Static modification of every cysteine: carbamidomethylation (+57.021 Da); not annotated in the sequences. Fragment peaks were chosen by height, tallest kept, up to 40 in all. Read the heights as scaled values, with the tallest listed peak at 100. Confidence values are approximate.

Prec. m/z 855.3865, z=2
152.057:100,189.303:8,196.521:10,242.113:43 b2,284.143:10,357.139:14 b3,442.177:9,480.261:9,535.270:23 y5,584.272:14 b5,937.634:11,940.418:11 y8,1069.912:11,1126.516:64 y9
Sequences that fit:
1) [Formyl]-NVDNIWEEFSTAEK (confidence 40%)
Observed mass: 1708.758 Da

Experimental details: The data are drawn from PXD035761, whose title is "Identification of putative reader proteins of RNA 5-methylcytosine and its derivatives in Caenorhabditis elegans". The biological source of the sample is Caenorhabditis elegans. Sample details: material: whole worm lysate, RNA bait pulldown; time: gravid adult; medium: NGM plates with E. coli HB101. Protease: trypsin. What were the spectra measured on? Q Exactive. Processing: isotope clusters collapsed and converted to charge 1; other peaks left as measured.